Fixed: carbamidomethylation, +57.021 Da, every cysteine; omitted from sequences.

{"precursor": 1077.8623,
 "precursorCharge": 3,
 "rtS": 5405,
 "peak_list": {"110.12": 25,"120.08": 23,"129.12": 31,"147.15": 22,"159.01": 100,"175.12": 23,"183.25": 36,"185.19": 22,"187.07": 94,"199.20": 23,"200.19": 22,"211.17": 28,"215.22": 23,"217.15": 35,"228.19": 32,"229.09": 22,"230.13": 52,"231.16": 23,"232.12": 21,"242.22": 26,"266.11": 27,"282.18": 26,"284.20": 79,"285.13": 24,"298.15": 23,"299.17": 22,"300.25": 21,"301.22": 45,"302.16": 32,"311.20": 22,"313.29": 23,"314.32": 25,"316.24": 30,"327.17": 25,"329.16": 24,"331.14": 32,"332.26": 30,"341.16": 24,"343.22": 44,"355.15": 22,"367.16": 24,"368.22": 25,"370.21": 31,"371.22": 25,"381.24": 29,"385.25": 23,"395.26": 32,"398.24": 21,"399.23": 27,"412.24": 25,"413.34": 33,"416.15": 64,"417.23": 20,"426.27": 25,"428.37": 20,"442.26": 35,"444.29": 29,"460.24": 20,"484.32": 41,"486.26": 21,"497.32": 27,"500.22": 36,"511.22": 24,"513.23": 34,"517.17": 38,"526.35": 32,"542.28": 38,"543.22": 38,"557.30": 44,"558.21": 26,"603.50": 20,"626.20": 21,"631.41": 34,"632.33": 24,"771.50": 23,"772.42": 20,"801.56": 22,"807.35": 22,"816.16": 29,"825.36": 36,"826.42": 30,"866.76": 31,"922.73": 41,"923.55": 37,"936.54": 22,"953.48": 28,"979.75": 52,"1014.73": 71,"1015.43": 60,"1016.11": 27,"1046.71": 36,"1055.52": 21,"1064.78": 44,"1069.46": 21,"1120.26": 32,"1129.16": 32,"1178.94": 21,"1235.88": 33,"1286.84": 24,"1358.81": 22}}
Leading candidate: DANDTGSTDVQVALLTAQIN(deam)HLQGHFAEHK
Match confidence: 0.55
Next best: DANDTGSTDVQVALLTAQ(deam)INHLQGHFAEHK 0.30
Peak assignments for the leading candidate: imm H 110.12, imm F 120.08, y1-H2O 129.12, y1 147.15, a2 159.01, b2 187.07, y2 284.20, b3 301.22, y5^2 316.24, y3 or y7^2 413.34, b4 416.15, b4 13C 417.23, y4 484.32, b5-NH3 500.22, b5 517.17, y5 631.41, b16^2 801.56, y14^2 816.16, y7 825.36, y15^2 866.76, y8 953.48, y17^2 979.75, y18^2 or b20^2 1015.43, y28^3 1016.11, y19^2 1064.78, y22^2 1235.88

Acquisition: Digested with trypsin. Data were collected on Orbitrap Fusion Lumos. MS2 resolution: low (0.5 m/z tolerance).